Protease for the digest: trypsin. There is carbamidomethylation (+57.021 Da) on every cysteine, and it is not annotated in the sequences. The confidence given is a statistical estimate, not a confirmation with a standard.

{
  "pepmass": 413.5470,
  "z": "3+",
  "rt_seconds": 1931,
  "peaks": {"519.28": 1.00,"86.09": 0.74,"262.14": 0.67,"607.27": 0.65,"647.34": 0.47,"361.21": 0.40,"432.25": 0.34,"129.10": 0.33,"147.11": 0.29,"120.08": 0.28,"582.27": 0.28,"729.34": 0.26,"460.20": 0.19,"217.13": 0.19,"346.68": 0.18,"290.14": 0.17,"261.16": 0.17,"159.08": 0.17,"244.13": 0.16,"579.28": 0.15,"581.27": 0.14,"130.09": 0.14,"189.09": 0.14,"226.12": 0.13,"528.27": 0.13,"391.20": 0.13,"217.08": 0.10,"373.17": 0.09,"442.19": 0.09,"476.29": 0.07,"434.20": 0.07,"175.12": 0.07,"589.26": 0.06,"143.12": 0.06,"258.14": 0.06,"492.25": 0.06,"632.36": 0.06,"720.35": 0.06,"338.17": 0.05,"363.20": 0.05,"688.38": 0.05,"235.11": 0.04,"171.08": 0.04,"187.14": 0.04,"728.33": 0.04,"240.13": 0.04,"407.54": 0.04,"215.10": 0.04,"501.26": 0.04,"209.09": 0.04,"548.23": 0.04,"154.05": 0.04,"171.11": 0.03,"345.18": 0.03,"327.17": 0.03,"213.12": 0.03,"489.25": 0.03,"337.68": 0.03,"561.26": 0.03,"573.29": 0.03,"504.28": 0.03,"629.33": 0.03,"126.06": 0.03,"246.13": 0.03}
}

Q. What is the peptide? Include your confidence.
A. SEKDFLSAVDK (confidence 99%)

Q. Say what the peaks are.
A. 86.09 immonium L/I, 120.08 immonium F, 129.10 y1-H2O, 130.09 y1-NH3, 143.12 AV-CO internal, 147.11 y1, 159.08 SA internal, 171.11 AV internal, 189.09 a2, 215.10 VD internal, 217.08 b2, 240.13 EK-H2O internal, 244.13 y2-H2O, 258.14 EK internal, 261.16 FL internal, 262.14 y2, 327.17 b3-H2O, 345.18 b3, 361.21 y3, 373.17 EKD internal, 391.20 KDF internal, 407.54 prec-H2O(3+), 432.25 y4, 442.19 b4-H2O, 460.20 b4, 489.25 b9(2+), 501.26 y5-H2O, 504.28 KDFL internal, 519.28 y5, 579.28 a5, 589.26 b5-H2O, 607.27 b5, 632.36 y6, 720.35 b6

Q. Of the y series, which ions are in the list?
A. y1, y2, y3, y4, y5 and y6.